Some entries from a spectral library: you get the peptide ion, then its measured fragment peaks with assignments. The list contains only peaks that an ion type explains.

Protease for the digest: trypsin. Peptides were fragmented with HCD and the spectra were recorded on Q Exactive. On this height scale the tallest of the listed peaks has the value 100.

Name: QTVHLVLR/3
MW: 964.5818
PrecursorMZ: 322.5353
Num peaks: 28
72.082 66 immonium V
74.061 8 immonium T
84.045 40 immonium Q-NH3
86.097 100 immonium L/I
101.072 11 a1
110.072 54 immonium H
158.093 8 y1-NH3
175.119 49 y1
185.165 12 int(LV-CO)
213.160 6 int(LV)
224.619 17 b4-H2O²⁺
237.134 15 int(VH)
250.683 5 y4²⁺
251.151 6 int(HL)
271.178 6 y2-NH3
281.162 5 b5-H2O²⁺
288.203 62 y2
311.170 7 b3-H2O
316.531 44 precursor-H2O³⁺
319.211 90 y5²⁺
368.745 27 y6²⁺
387.272 60 y3
419.269 6 y7²⁺
448.229 18 b4-H2O
449.215 25 b4-NH3
500.356 57 y4
562.300 10 b5-NH3
637.416 16 y5
Conf.: 0.99

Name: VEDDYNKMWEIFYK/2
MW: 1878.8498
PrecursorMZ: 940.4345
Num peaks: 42
130.086 26 y1-NH3
136.076 44 immonium Y
147.113 48 y1
159.092 8 immonium W
201.123 43 a2
229.118 35 b2
292.165 14 y2-H2O
310.176 100 y2
344.145 14 b3
360.104 8 int(EDD)
394.124 7 int(DDY)
457.245 82 y3
459.173 24 b4
523.164 6 int(EDDY)
570.329 38 y4
594.240 13 a5
622.233 11 b5
655.772 13 b10²⁺
699.378 24 y5
711.350 15 y10²⁺
736.279 10 b6
768.863 20 y11²⁺
769.366 22 y11²⁺ iso1
826.378 31 y12²⁺
826.879 36 y12²⁺ iso1
864.372 12 b7
881.894 6 y13-H2O²⁺
885.452 38 y6
890.900 21 y13²⁺
931.432 8 precursor-H2O²⁺
931.924 15 precursor-NH3²⁺
932.422 19 precursor-NH3²⁺ iso1
995.413 19 b8
1016.492 44 y7
1144.589 32 y8
1181.489 11 b9
1258.632 28 y9
1310.535 32 b10
1421.689 12 y10
1423.628 23 b11
1570.690 16 b12
1651.747 15 y12
Conf.: 0.99

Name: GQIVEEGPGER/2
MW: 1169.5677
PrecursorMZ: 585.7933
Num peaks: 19
84.045 6 immonium E-H2O
86.097 36 immonium L/I
101.071 18 immonium Q
102.056 5 immonium E
169.061 18 b2-NH3
175.119 20 y1
185.165 19 int(IV-CO)
186.088 100 b2
213.159 10 int(IV)
229.119 4 int(VE)
299.172 33 b3
398.241 5 b4
458.236 9 y4
515.258 31 y5
644.300 17 y6
755.338 5 y7-H2O
773.343 52 y7
872.411 65 y8
985.495 29 y9
Conf.: 0.99

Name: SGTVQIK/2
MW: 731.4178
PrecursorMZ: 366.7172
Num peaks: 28
60.045 100 a1
72.082 20 immonium V
74.061 20 immonium T
84.045 28 immonium Q-NH3
84.081 16 immonium K-NH3
86.097 51 immonium L/I
101.072 12 immonium Q
117.066 62 a2
127.050 6 b2-H2O
129.102 31 y1-H2O
130.086 21 y1-NH3
145.061 44 b2
147.113 44 y1
228.135 10 int(VQ)
246.108 9 b3
260.197 20 y2
285.684 16 y5-H2O²⁺
314.195 61 y6-H2O²⁺
329.180 11 int(TVQ)
357.711 50 precursor-H2O²⁺
370.245 10 y3-H2O
371.229 15 y3-NH3
388.254 21 y3
455.224 7 b5-H2O
487.325 30 y4
588.371 35 y5
627.378 13 y6-H2O
645.393 24 y6
Conf.: 0.99

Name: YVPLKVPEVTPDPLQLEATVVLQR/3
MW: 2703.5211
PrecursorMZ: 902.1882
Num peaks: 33
211.144 20 int(PL)
213.087 13 int(PD)
215.139 13 int(LE-CO)
235.144 69 a2
242.150 12 int(LQ)
242.187 14 int(LK)
243.133 24 int(LE)
263.139 26 b2
303.177 14 y2
326.170 15 int(VPE)
339.202 28 int(PLQ)
339.240 25 int(PLK)
416.262 27 y3
438.310 27 int(VPLK)
515.330 44 y4
551.284 14 int(PDPLQ)
569.835 15 y10-H2O²⁺
614.400 22 y5
683.907 46 y12²⁺
700.442 39 b6
715.448 47 y6
786.485 69 y7
789.947 46 y14²⁺
840.474 20 y15²⁺
915.527 100 y8
1003.051 16 y18²⁺
1025.612 12 b9
1028.611 91 y9
1126.654 33 b10
1156.674 49 y10
1338.736 26 b12
1366.810 28 y12
1578.885 23 y14
Conf.: 0.90